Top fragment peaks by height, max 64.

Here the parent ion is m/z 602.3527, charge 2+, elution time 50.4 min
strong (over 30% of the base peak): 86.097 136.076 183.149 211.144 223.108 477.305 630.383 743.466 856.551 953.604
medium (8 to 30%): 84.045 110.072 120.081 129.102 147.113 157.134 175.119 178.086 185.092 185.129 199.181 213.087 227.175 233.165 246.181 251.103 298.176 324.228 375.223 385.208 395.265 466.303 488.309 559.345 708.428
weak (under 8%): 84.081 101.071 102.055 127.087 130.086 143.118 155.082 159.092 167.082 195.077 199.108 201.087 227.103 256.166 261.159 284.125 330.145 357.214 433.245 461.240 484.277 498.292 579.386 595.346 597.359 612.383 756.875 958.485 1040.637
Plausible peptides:
* YSPLIAAIEVK: almost certain, 99%
PTMs: none
Mass error: -0.2 ppm
Bond coverage: 10 of 10
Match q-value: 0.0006
Source protein: Large ribosomal subunit protein bL19 (rplS, Q0KD78)
Location: 81-91
Precursor neutral mass: 1202.691 Da
Order taken from the database: none
Assignments:
m/z 147.11: y1
m/z 246.18: y2
m/z 375.22: y3
m/z 488.31: y4
m/z 559.35: y5
m/z 630.38: y6
m/z 743.47: y7
m/z 856.55: y8
m/z 953.60: y9
m/z 477.31: y9^2
m/z 1040.64: y10
m/z 251.10: b2
m/z 461.24: b4
m/z 129.10: y1-H2O
m/z 130.09: y1-NH3
m/z 357.21: y3-H2O
m/z 330.15: b3-H2O
m/z 223.11: a2
m/z 433.25: a4
m/z 157.13: internal IA-CO
m/z 167.08: internal SP-H2O
m/z 183.15: internal PL-CO
m/z 185.09: internal SP
m/z 185.13: internal IA
m/z 199.18: internal LI-CO
m/z 211.14: internal PL
m/z 227.18: internal LI
m/z 256.17: internal IAA
m/z 298.18: internal SPL
m/z 324.23: internal PLI
m/z 385.21: internal AAIE
m/z 395.27: internal PLIA
m/z 466.30: internal PLIAA
m/z 579.39: internal PLIAAI
m/z 84.05: imm(E-H2O)
m/z 84.08: imm(K-NH3)
m/z 86.10: imm(L/I)
m/z 102.06: imm(E)
m/z 136.08: imm(Y)

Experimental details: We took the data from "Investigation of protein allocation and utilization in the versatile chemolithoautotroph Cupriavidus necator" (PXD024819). The material is from Cupriavidus necator H16. Sample conditions: strain: H16 (DSM 428); genome: GCA_000009285.2; material: whole cells; setting: chemostat steady state; medium: minimal medium, ammonium limitation (fructose carbon source); dilution rate: 0.25 per hour. Protein cleavage by trypsin. Acquisition details: instrument Q Exactive HF, fragmentation HCD.